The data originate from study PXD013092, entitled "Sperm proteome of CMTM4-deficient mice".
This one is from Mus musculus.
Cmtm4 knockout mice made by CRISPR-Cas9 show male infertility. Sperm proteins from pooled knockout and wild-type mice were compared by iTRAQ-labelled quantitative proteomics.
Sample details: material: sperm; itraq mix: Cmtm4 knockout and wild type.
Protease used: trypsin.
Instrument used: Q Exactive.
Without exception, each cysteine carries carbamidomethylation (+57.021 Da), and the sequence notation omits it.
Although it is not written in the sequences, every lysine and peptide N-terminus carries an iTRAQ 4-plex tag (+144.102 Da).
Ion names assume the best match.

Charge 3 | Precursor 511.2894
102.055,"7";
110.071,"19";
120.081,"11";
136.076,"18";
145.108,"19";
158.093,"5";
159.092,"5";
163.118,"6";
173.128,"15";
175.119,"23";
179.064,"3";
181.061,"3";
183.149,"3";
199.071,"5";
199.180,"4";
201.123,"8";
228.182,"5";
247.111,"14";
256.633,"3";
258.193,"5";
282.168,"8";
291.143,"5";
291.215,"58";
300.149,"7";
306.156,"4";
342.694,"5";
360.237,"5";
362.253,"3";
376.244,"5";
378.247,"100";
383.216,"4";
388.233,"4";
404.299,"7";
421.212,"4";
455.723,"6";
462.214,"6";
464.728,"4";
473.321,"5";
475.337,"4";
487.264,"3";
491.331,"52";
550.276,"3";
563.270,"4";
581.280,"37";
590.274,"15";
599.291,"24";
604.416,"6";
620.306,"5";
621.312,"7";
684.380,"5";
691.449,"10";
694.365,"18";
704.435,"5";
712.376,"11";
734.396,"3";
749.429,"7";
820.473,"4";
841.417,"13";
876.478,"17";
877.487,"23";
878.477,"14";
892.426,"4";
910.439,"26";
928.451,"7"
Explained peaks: 102.055 immonium E; 110.071 immonium H; 145.108 tag ion; 173.128 internal-SL-CO; 201.123 internal-SL; 256.633 b3^2+; 282.168 b1; 291.143 b4-H2O^2+; 291.215 y1; 300.149 b4^2+; 360.237 y2-H2O; 378.247 y2; 383.216 b2; 421.212 b6^2+; 455.723 b7-H2O^2+; 464.728 b7^2+; 473.321 y3-H2O; 491.331 y3; 581.280 b4-H2O; 599.291 b4; 604.416 y4; 684.380 a5; 691.449 y5; 694.365 b5-H2O; 712.376 b5; 841.417 b6; 910.439 b7-H2O; 928.451 b7
First choice: HTESLESLLSK
Confidence: 99%
Could also be: none in contention
Calculated mass: 1530.8497 Da; Error: -2.2 ppm; Backbone bonds with an ion: 10 of 10; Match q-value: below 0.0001; Order taken from the database: none